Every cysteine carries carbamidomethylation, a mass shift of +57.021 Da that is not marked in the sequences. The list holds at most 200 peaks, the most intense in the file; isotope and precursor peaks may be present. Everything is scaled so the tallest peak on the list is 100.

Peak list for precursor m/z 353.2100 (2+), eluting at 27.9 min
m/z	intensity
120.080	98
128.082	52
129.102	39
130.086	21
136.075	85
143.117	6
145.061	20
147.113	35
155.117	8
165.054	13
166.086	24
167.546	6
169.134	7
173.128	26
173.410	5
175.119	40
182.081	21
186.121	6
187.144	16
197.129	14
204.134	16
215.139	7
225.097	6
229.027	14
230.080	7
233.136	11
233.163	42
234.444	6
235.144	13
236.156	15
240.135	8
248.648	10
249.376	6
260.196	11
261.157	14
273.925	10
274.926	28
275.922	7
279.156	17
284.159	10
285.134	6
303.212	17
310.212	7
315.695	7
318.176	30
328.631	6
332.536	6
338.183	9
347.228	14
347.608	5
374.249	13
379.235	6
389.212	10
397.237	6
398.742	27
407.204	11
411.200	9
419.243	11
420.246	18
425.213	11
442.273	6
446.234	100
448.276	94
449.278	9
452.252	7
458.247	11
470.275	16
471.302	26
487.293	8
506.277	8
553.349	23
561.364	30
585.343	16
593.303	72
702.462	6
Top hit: GSLTSLK
Chance of being right: 95%
Modified residues: none | Chemical formula: C30H56N8O11 | Precursor mass error: -2.0 ppm | Bonds covered: 5 of 6 | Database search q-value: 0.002 | Measured neutral mass: 704.405 Da | Order not fixed by the main ion series: G1-S2
Marked peaks:
m/z 129.102: y1-H2O
m/z 130.086: y1-NH3
m/z 145.061: b2
m/z 147.113: y1
m/z 240.135: b3-H2O
m/z 260.196: y2
m/z 315.695: y6-H2O++
m/z 347.228: y3
m/z 448.276: y4
m/z 449.278: y4 iso1
m/z 561.364: y5
Likely co-fragmented peptide: LFGAGGGK (2+), giving y2 204.134, b2 261.157, y4 318.176, y5 389.212, y6 446.234, y7 593.303

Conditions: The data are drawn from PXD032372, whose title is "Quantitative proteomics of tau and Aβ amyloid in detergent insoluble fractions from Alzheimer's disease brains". Sample source (organism): Homo sapiens. Digestion: trypsin. Instrument: Orbitrap Eclipse; fragmentation: HCD.